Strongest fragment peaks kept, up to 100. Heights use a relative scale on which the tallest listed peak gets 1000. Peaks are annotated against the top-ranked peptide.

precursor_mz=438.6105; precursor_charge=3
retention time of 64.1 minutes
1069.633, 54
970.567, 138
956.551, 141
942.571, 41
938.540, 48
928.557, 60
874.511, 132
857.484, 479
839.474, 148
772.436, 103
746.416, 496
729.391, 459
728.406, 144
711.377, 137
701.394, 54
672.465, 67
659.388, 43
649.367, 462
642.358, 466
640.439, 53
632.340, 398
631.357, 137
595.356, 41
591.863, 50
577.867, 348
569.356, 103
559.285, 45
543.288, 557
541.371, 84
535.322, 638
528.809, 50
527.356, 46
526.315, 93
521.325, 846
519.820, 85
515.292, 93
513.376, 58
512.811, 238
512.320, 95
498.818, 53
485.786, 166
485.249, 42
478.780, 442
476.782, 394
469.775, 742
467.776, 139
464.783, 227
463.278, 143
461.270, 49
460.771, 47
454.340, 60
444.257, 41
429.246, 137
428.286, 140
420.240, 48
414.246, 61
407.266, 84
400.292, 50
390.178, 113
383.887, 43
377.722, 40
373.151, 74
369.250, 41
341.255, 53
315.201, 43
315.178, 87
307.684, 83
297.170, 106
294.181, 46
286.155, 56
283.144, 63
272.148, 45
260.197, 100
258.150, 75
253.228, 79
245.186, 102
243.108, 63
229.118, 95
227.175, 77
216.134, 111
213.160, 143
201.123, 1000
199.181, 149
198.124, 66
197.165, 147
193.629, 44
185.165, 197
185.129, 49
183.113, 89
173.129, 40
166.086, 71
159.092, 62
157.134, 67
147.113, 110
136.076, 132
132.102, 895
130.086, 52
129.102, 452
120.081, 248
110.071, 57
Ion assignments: 132.102 [y1 +L], 245.186 [y2 +I], 672.465 [y6], 315.178 [b3 +ASR], 414.246 [b4 +V], 543.288 [b5 +E], 272.148 [b5²⁺], 642.358 [b6 +V], 729.391 [b7 +S], 857.484 [b8 +K], 429.246 [b8²⁺], 956.551 [b9 +V], 478.780 [b9²⁺], 1069.633 [b10 +L], 535.322 [b10²⁺], 591.863 [b11²⁺ +I], 227.175 [y2-H2O], 297.170 [b3-H2O], 711.377 [b7-H2O], 839.474 [b8-H2O], 420.240 [b8-H2O²⁺], 938.540 [b9-H2O], 469.775 [b9-H2O²⁺], 526.315 [b10-H2O²⁺], 515.292 [a5], 701.394 [a7], 928.557 [a9], 315.201 [internal VSK], 341.255 [internal KVL], 428.286 [internal SKVL], 454.340 [internal KVLI]
ID: ASRVEVSKVLIL - very strong
Modifications: none
Formula: C59H108N16O17
Monoisotopic mass: 1312.8078 Da
Intensity explained: 40%
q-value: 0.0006
Protein match: Carbamoyl-phosphate synthase [ammonia], mitochondrial (CPS1, P31327)
Location: 417-428
Species: Homo sapiens
Neutral mass: 1312.810 Da
Residues the ladder does not order: A1-R3

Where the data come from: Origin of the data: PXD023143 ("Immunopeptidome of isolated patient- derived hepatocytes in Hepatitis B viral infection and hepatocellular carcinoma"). The biological source of the sample is Homo sapiens. The sample: extract: HLA-I bound peptides (immunoprecipitation). Measurement was carried out with no protease digestion. The instrument in this experiment was Orbitrap Fusion Lumos; ions were fragmented by HCD.